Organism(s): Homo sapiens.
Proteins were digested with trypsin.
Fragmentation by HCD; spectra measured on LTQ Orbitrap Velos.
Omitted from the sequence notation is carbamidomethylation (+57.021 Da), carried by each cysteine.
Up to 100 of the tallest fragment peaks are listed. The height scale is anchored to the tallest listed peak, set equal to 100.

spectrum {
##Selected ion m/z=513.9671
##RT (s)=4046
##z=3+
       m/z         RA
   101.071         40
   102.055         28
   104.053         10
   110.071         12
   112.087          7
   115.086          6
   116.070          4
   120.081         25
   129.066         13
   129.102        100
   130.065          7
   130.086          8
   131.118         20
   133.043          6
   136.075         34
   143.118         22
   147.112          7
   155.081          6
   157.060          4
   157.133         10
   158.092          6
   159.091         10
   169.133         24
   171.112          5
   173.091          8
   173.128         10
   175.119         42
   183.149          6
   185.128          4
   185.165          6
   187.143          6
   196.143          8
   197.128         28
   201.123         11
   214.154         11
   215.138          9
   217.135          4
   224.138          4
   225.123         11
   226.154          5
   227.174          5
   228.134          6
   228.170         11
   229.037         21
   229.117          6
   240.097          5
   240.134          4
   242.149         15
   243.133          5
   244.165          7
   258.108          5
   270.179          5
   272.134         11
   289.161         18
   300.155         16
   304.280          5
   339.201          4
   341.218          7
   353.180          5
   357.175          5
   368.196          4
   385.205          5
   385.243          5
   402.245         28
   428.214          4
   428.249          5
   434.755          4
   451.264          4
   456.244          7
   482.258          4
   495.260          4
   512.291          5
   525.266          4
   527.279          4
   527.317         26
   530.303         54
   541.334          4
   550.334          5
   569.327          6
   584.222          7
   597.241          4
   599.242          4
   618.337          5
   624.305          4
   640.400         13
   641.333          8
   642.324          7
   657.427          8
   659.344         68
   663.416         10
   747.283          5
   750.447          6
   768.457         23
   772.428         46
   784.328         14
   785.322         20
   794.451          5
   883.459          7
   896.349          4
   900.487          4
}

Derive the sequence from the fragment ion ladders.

For the precursor at m/z 513.9671 in charge state 3+, the neutral mass is 1538.879 Da.

From the C-terminus, the y series, with water plus one proton (19.018) as its origin:
y1 175.119: +156.101 = R
y2 289.161: +114.042 = N
y3 402.245: +113.084 = L/I
y4 530.303: +128.058 = Q
y5 659.344: +129.041 = E
y6 772.428: +113.084 = L/I
y7 900.487: +128.059 = Q
Difference between MH+ and the last y ion: 639.40 = a gap, not read here

b ladder as read from the N-terminus, with a proton (1.007) as the base:
b2 228.170: +227.163 = maybe K + V; order not shown
b 527.317: +299.147 = maybe L/I + W; order not shown
b 640.400: +113.083 = L/I
b 768.457: +128.057 = Q

The steps fix [gap 227.163][gap 299.147]LQLEQLNR, where a mass stands for residues that they leave open. Each L may be isoleucine.

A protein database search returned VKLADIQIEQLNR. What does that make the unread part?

VK weighs 227.163, for the gap of 227.163.
LAD weighs 299.148, for the gap of 299.147.
Calculated mass 1538.878 Da; observed 1538.879 Da.

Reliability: high
Peak identities:
* 175.119 = y(1)+
* 289.161 = y(2)+
* 402.245 = y(3)+
* 530.303 = y(4)+
* 659.344 = y(5)+
* 772.428 = y(6)+
* 900.487 = y(7)+
* 228.170 = b(2)+
* 527.317 = b(5)+
* 640.400 = b(6)+
* 768.457 = b(7)+
* 158.092 = y(1)-NH3+
* 272.134 = y(2)-NH3+
* 512.291 = y(4)-H2O+
* 641.333 = y(5)-H2O+
* 642.324 = y(5)-NH3+
* 883.459 = y(7)-NH3+
* 750.447 = b(7)-H2O+
* 300.155 = int. LAD
* 357.175 = int. DIQ
* 428.214 = int. ADIQ
* 428.249 = int. KLAD
* 101.071 = imm Q
* 102.055 = imm E
* 112.087 = imm R-NH3